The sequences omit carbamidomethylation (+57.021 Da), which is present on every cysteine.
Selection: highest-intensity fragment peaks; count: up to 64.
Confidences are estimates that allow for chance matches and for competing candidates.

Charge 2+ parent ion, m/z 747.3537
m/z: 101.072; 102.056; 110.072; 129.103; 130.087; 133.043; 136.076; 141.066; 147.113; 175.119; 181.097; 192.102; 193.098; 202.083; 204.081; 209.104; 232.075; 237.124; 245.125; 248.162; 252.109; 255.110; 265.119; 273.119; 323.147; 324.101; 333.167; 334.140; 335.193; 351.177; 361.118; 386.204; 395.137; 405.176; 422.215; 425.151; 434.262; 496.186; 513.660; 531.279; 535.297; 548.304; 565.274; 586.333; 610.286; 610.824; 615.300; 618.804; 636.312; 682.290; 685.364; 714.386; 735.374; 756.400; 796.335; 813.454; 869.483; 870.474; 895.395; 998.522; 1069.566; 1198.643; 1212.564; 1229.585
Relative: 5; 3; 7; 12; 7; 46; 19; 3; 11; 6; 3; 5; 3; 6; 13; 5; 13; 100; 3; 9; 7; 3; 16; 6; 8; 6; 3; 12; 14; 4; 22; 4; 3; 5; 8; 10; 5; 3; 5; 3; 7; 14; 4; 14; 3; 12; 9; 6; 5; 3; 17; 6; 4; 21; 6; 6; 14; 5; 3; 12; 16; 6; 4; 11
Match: TYCAEIAHNVSTK 99%
Mods: only the fixed ones | Elemental formula: C63H100N18O22S | Precursor mass error: -3.5 ppm | Intensity explained: 74% | Backbone bonds with an ion: 11 of 12 | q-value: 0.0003 | Protein match: Large ribosomal subunit protein eL32z (RPL32A, P49211) | Protein positions: 92-104 | Protein's organism: Arabidopsis thaliana
Fragment assignments: 147.113: y1; 248.162: y2; 335.193: y3; 434.262: y4; 548.304: y5; 685.364: y6; 756.400: y7; 869.483: y8; 998.522: y9; 1069.566: y10; 1229.585: y11; 615.300: y11²⁺; 265.119: b2; 425.151: b3; 496.186: b4; 129.103: y1-H2O; 130.087: y1-NH3; 531.279: y5-NH3; 1212.564: y11-NH3; 237.124: a2; 204.081: internal-CA-CO; 209.104: internal-AH; 232.075: internal-CA; 252.109: internal-HN; 323.147: internal-AHN; 324.101: internal-YC; 351.177: internal-HNV; 361.118: internal-CAE; 395.137: internal-YCA; 422.215: internal-AHNV; 102.056: immonium E; 110.072: immonium H; 133.043: immonium C(cam); 136.076: immonium Y

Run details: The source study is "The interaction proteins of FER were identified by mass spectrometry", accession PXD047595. The biological source of the sample is Arabidopsis thaliana. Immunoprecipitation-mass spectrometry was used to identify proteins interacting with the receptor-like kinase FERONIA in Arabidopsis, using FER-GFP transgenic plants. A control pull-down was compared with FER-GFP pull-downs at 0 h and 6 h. Sample conditions: genotype: FER-GFP transgenic; treatment: FER-GFP pull-down. enzyme=trypsin. Note that the data were acquired on Q Exactive Plus with HCD fragmentation.